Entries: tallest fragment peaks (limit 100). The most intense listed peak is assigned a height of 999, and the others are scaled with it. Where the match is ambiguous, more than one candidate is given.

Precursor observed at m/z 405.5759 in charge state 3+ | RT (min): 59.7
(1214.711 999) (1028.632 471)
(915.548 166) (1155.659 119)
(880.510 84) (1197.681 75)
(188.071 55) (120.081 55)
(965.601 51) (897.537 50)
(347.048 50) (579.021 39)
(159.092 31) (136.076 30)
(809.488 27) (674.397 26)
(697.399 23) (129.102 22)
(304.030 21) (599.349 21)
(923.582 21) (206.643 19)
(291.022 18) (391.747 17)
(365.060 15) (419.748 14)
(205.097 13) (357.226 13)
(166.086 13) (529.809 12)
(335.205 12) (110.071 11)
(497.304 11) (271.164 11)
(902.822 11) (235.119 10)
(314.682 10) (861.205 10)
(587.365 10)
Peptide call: RVRESLRIW (90%)
Mods: none
Formula: C54H91N19O13
Calculated mass: 1213.7044 Da
Error: +1.2 ppm
Bonds covered: 6 of 8
Species: Homo sapiens
Neutral mass: 1213.706 Da
Order not shown by the fragments: V2-R3, L6-R7
Marked peaks: 120.081 = b2-NH3²⁺; 159.092 = imm W; 205.097 = y1; 206.643 = b3²⁺; 271.164 = b4²⁺; 314.682 = b5²⁺; 497.304 = b8-NH3²⁺; 529.809 = y8²⁺; 587.365 = y4; 674.397 = y5; 880.510 = b7-NH3; 897.537 = b7; 1214.711 = parent

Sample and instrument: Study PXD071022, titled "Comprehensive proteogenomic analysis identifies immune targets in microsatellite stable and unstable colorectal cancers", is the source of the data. Sample from Homo sapiens. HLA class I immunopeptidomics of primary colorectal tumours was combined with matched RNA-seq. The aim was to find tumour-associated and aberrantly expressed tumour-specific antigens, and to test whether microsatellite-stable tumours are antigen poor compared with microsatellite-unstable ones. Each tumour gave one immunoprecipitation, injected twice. Recorded for this sample: material: primary tumor tissue (colon); clinical group: colorectal adenocarcinoma; extract: HLA class I peptides (W6/32 immunoprecipitation). No protease digestion was performed before the peptides were measured. Instrument: Orbitrap Ascend.